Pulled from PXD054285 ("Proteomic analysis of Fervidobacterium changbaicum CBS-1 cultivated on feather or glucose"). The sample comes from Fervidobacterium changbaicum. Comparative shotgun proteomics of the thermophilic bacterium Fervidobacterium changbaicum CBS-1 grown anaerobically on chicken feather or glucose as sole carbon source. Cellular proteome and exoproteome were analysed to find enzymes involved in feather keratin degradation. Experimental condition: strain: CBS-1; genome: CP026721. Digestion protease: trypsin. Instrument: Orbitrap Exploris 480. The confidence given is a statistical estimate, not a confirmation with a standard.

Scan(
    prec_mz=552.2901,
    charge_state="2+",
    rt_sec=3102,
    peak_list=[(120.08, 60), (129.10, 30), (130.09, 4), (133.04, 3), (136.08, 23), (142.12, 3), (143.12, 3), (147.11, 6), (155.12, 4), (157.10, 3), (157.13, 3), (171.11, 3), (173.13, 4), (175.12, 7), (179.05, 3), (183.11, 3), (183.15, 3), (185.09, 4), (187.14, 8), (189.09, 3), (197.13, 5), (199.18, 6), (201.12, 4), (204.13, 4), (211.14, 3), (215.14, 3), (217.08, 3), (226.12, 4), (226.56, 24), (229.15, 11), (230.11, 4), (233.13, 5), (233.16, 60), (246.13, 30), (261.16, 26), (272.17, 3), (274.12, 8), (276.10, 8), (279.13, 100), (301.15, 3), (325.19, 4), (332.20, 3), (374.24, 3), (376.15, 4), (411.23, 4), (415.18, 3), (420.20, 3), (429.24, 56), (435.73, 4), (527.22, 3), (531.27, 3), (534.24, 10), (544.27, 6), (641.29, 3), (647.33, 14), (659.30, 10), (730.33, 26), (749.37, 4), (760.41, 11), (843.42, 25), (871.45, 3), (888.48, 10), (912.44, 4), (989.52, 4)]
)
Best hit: FLIADDPGAGK (very strong, 99%)
Mods: none | Elemental formula: C50H78N12O16 | Monoisotopic mass: 1102.5659 Da | Backbone bonds with an ion: 8 of 10 | Protein match: DUF3883 domain-containing protein (CBS1_05165, A0ABX5QRZ6) | Species: Fervidobacterium changbaicum | Observed mass: 1102.566 Da | Order taken from the database: F1-L2, G8-A9
Marked peaks:
F immonium	120.08
a2	233.16
y5	429.24
y1-H2O	129.10
b2	261.16
y8	730.33
y9	843.42
y7	659.30
y1	147.11
y6	544.27
PGA internal	226.12
y2	204.13
y1-NH3	130.09
b3	374.24
y7-H2O	641.29
y4	332.20